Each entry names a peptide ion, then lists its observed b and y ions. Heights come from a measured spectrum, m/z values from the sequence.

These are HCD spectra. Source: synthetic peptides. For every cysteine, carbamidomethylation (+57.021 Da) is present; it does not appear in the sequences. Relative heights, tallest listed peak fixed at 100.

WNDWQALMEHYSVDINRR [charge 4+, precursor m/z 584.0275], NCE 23
  279.677=22 y4 2+
  301.130=16 b2
  387.204=6 y9 3+
  416.156=11 b3
  473.898=16 y11 3+
  511.593=16 y12 3+
  511.773=5 y8 2+
  535.272=42 y13 3+
  577.958=38 y14 3+
  602.236=2 b4
  639.984=33 y15 3+
  644.823=14 y10 2+
  678.327=100 y16 3+
  710.344=39 y11 2+
  716.341=59 y17 3+
  720.330=7 b17 3+
  766.886=29 y12 2+
  801.331=2 b6
  802.404=32 y13 2+
  866.433=26 y14 2+
  888.378=2 b14 2+
  914.416=2 b7
  959.473=7 y15 2+

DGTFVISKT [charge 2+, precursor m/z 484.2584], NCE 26
  120.066=40 y1
  173.056=15 b2
  248.160=27 y2
  274.103=58 b3
  335.193=59 y3
  347.710=10 y6 2+
  398.234=11 y7 2+
  421.172=23 b4
  424.729=5 b8 2+
  448.277=100 y4
  520.240=34 b5
  547.345=99 y5
  633.324=11 b6
  694.413=85 y6
  720.356=6 b7
  795.461=12 y7
  848.451=4 b8

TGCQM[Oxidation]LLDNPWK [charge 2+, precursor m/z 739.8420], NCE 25
  147.113=21 y1
  159.076=7 b2
  319.107=38 b3
  333.192=21 y2
  430.245=100 y3
  447.166=21 b4
  544.288=72 y4
  580.792=14 y9 2+
  594.201=23 b5
  659.315=82 y5
  660.807=98 y10 2+
  689.318=24 y11 2+
  707.285=26 b6
  772.399=90 y6
  820.369=24 b7
  885.483=73 y7
  935.396=27 b8
  1032.518=59 y8
  1049.439=24 b9
  1146.492=1 b10
  1160.577=44 y9
  1320.608=3 y10
  1332.571=6 b11
  1377.629=1 y11

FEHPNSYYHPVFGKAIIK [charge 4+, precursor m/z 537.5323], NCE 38
  147.113=85 y1
  187.144=5 y3 2+
  260.197=61 y2
  277.118=10 b2
  356.656=3 b6 2+
  373.281=17 y3
  388.755=4 y7 2+
  414.177=100 b3
  444.318=38 y4
  486.816=25 y9 2+
  555.345=5 y10 2+
  588.249=17 b9 2+
  629.434=25 y6
  686.309=4 b11 2+
  712.305=16 b6
  761.924=5 y13 2+
  776.503=63 y7
  818.946=4 y14 2+
  867.472=4 y15 2+
  875.368=17 b7
  875.571=18 y8
  972.624=61 y9
  1038.432=29 b8
  1175.490=10 b9

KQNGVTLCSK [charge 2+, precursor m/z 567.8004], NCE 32
  147.113=46 y1
  257.161=31 b2
  507.260=10 y4
  878.440=100 y8
  988.488=19 b9
  1006.499=19 y9

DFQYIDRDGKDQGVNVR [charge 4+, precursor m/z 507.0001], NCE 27
  175.119=2 y1
  263.103=12 b2
  274.187=1 y2
  336.693=1 y6 2+
  388.230=5 y3
  391.161=4 b3
  394.206=1 y7 2+
  415.222=4 y11 3+
  453.564=8 y12 3+
  458.254=1 y8 2+
  486.765=10 y9 2+
  491.259=20 y13 3+
  544.320=9 y5
  545.613=100 y14 3+
  554.225=1 b4
  588.299=65 y15 3+
  622.329=2 y11 2+
  637.322=3 y16 3+
  672.379=5 y6
  679.842=7 y12 2+
  736.384=10 y13 2+
  787.406=4 y7
  817.916=3 y14 2+

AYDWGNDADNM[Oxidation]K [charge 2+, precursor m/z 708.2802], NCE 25
  147.113=4 y1
  235.108=29 b2
  294.148=5 y2
  350.135=48 b3
  408.191=11 y3
  523.218=11 y4
  533.717=22 y9 2+
  536.214=7 b4
  591.230=15 y10 2+
  593.235=5 b5
  594.255=15 y5
  672.762=8 y11 2+
  707.278=3 b6
  709.282=14 y6
  822.305=3 b7
  823.325=20 y7
  880.346=100 y8
  893.342=2 b8
  1008.369=2 b9
  1066.426=44 y9
  1181.453=51 y10
  1269.448=1 b11
  1344.516=1 y11

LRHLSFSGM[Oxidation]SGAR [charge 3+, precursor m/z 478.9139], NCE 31
  175.119=14 y1
  195.608=1 y4 2+
  204.129=8 b3 2+
  246.156=4 y2
  260.671=19 b4 2+
  269.126=7 y5 2+
  270.192=23 b2
  297.637=4 y6 2+
  303.178=27 y3
  304.187=83 b5 2+
  341.153=6 y7 2+
  377.722=12 b6 2+
  390.210=88 y4
  407.251=100 b3
  414.687=3 y8 2+
  421.238=13 b7 2+
  449.748=16 b8 2+
  520.335=33 b4
  523.266=5 b9 2+
  537.245=22 y5
  594.266=57 y6
  607.367=70 b5
  661.325=3 y12 2+
  681.298=59 y7
  754.436=19 b6
  828.367=18 y8
  841.468=5 b7
  898.489=14 b8
  915.399=12 y9

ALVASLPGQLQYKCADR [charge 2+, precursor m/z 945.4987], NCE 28
  175.119=6 y1
  185.128=7 b2
  284.197=15 b3
  355.234=7 b4
  361.183=2 y3
  442.266=15 b5
  521.214=5 y4
  555.350=6 b6
  649.309=2 y5
  668.327=48 y11 2+
  724.869=14 y12 2+
  768.385=7 y13 2+
  803.904=13 y14 2+
  812.372=4 y6
  853.438=10 y15 2+
  940.431=6 y7
  1053.515=7 y8
  1181.573=1 y9
  1238.595=6 y10
  1335.647=100 y11
  1448.731=4 y12
  1535.763=4 y13
  1606.801=4 y14

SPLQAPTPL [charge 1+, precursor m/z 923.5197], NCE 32
  185.092=9 b2
  229.155=100 y2
  298.176=11 b3
  426.235=52 b4
  427.255=28 y4
  497.272=53 b5
  498.292=14 y5
  695.372=10 b7

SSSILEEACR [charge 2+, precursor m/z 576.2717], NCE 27
  175.071=8 b2
  175.119=3 y1
  262.103=11 b3
  335.150=5 y2
  375.187=11 b4
  389.182=6 y6 2+
  406.187=13 y3
  445.724=1 y7 2+
  488.271=4 b5
  489.240=2 y8 2+
  535.229=27 y4
  664.272=71 y5
  777.356=100 y6
  890.440=16 y7
  977.472=17 y8